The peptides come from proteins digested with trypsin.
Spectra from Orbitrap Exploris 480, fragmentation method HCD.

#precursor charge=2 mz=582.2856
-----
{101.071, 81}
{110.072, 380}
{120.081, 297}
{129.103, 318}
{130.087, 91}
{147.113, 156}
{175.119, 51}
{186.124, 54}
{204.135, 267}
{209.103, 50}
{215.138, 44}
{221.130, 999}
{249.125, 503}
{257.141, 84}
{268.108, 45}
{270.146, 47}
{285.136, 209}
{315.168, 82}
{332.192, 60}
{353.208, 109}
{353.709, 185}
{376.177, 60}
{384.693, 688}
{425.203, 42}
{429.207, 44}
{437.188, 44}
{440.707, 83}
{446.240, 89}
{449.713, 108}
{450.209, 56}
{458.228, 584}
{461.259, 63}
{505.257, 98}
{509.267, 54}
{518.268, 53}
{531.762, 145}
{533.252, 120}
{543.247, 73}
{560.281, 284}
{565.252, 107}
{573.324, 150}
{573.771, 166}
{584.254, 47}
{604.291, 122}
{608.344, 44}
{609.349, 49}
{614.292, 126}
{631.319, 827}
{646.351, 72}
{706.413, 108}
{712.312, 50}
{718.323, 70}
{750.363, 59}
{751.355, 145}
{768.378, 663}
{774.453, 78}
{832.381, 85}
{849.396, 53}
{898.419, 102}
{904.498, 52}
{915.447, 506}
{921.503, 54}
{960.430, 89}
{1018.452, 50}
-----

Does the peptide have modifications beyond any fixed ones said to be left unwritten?
No reportable modification.

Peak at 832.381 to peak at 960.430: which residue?
Difference 128.049, in line with glutamine (Q) (residue mass 128.059).

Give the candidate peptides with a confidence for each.
TFFHANNQGK
Estimated probability: 0.99
Alternatives: nothing close

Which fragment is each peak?
y1 at 147.113, y2 at 204.135, y3 at 332.192, y4 at 446.240, y5 at 560.281, y6 at 631.319, y7 at 768.378, y7++ at 384.693, y8 at 915.447, y8++ at 458.228, y9++ at 531.762, b2 at 249.125, b4 at 533.252, b5 at 604.291, b7 at 832.381, b8 at 960.430, y1-H2O at 129.103, y1-NH3 at 130.087, y2-H2O at 186.124, y3-NH3 at 315.168, y4-NH3 at 429.207, y6-NH3 at 614.292, y7-NH3 at 751.355, y7-NH3++ at 376.177, y8-NH3 at 898.419, y8-NH3++ at 449.713, a2 at 221.130, a4 at 505.257, p-NH3++ at 573.771, HA internal at 209.103, FH-CO internal at 257.141, FH internal at 285.136, HANN internal at 437.188, imm. Q at 101.071, imm. H at 110.072, imm. F at 120.081

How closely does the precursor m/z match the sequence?
Computed m/z 582.2833, giving +4.0 ppm error.

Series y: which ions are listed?
y1, y2, y3, y4, y5, y6, y7, y8 and y9.